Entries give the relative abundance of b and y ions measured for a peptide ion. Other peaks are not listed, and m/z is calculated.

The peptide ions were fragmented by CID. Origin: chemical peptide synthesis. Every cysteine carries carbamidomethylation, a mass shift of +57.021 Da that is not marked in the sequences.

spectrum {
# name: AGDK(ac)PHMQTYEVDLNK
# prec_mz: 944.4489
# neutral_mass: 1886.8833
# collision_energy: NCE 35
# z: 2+
374.24|31.0 [y3] 414.20|25.0 [b4] 454.21|3.0 [b8 2+] 489.27|36.0 [y4] 491.25|2.0 [y8 2+]
504.73|2.0 [b9 2+] 511.25|9.0 [b5] 555.28|4.0 [y9 2+] 586.26|6.0 [b10 2+] 588.34|27.0 [y5]
620.80|7.0 [y10 2+] 648.31|22.0 [b6] 650.78|20.0 [b11 2+] 689.33|46.0 [y11 2+] 700.32|17.0 [b12 2+]
717.38|21.0 [y6] 737.85|58.0 [y12 2+] 757.83|32.0 [b13 2+] 779.35|37.0 [b7] 814.37|17.0 [b14 2+]
822.91|100.0 [y13 2+] 871.40|18.0 [b15 2+] 880.44|63.0 [y7] 907.41|34.0 [b8] 908.93|24.0 [y15 2+]
981.49|32.0 [y8] 1008.46|14.0 [b9] 1109.55|32.0 [y9] 1171.52|24.0 [b10] 1240.59|38.0 [y10]
1300.56|39.0 [b11] 1377.65|9.0 [y11] 1399.63|52.0 [b12] 1474.70|94.0 [y12] 1514.66|43.0 [b13]
1627.74|31.0 [b14] 1741.79|5.0 [b15] 1759.83|3.0 [y14]
}

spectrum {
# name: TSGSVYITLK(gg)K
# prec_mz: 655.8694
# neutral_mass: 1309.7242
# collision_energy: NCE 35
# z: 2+
333.14|4.0 [b4] 389.25|21.0 [y2] 432.21|12.0 [b5] 440.27|2.0 [y6 2+] 489.80|2.0 [y7 2+]
502.33|19.0 [y3] 533.32|4.0 [y8 2+] 561.83|27.0 [y9 2+] 595.27|8.0 [b6] 603.38|63.0 [y4]
605.35|7.0 [y10 2+] 708.36|9.0 [b7] 716.47|48.0 [y5] 809.40|3.0 [b8] 879.53|100.0 [y6]
922.49|3.0 [b9] 978.60|19.0 [y7] 1065.63|4.0 [y8] 1122.65|10.0 [y9] 1164.63|13.0 [b10]
}

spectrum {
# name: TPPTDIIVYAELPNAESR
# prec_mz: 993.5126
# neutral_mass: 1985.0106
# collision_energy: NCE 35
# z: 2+
296.16|1.0 [b3] 391.19|2.0 [y3] 512.24|5.0 [b5] 576.27|2.0 [y5] 625.32|10.0 [b6]
673.33|100.0 [y6] 738.40|18.0 [b7] 786.41|51.0 [y7] 837.47|34.0 [b8] 894.46|5.0 [y16 2+]
915.45|41.0 [y8] 942.99|19.0 [y17 2+] 986.49|26.0 [y9] 1000.53|5.0 [b9] 1071.57|17.0 [b10]
1149.55|85.0 [y10] 1200.61|30.0 [b11] 1248.62|60.0 [y11] 1313.70|50.0 [b12] 1361.71|42.0 [y12]
1474.79|10.0 [y13] 1589.82|4.0 [y14] 1595.83|3.0 [b15] 1690.86|2.0 [y15] 1724.87|3.0 [b16]
1787.92|15.0 [y16] 1811.91|1.0 [b17]
}